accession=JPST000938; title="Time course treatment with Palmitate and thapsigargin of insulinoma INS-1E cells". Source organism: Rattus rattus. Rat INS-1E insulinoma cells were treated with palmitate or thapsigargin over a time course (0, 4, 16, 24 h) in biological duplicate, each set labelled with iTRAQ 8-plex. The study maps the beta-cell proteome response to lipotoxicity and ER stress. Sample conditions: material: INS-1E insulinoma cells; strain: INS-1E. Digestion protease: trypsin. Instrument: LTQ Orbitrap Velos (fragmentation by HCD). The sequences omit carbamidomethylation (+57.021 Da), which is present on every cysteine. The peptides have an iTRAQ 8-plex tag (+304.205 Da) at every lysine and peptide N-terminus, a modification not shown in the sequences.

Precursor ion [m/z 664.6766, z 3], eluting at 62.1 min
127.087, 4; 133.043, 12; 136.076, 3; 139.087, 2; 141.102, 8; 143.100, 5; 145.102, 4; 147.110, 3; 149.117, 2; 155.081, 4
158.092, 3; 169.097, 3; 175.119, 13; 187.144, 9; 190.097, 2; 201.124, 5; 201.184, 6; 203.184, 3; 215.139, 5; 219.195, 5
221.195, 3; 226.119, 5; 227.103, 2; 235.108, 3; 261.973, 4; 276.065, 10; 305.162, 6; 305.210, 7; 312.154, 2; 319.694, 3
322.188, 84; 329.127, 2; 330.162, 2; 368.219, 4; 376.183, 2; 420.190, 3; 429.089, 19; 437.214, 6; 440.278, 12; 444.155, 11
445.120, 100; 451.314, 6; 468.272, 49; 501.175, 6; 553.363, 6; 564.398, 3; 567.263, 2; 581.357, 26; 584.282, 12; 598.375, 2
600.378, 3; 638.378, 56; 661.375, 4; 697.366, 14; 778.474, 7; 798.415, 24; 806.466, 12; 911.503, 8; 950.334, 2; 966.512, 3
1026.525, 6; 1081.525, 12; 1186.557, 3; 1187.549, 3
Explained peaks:
mz,ion
175.12,y1
322.19,y2
437.21,y3
584.28,y4
697.37,y5
798.42,y6
911.50,y7
1026.53,y8
1186.56,y9
468.27,b1
581.36,b2
638.38,b3
806.47,b5
1081.53,b7
158.09,y1-NH3
305.16,y2-NH3
420.19,y3-NH3
440.28,a1
553.36,a2
778.47,a5
127.09,internal GP-CO
141.10,internal PA-CO
155.08,internal GP
169.10,internal PA
187.14,internal LT-CO
215.14,internal LT
226.12,internal GPA
276.07,internal CD
312.15,internal DLT-H2O
329.13,internal PAC
330.16,internal DLT
376.18,internal LFD
444.16,internal PACD
133.04,Imm-C(cam)
136.08,Imm-Y
305.21,whole tag
1187.55,y9 13C
Call: YLGPACDLTLFDFR
ID confidence: confident, 99%
Close rivals: none in contention
Modified residues: only the fixed ones
Theoretical neutral mass: 1991.0129 Da
Precursor mass error: -2.5 ppm
Intensity explained: 69%
Bond coverage: 12 of 13
Observed mass: 1991.008 Da
Order not fixed by the main ion series: P4-A5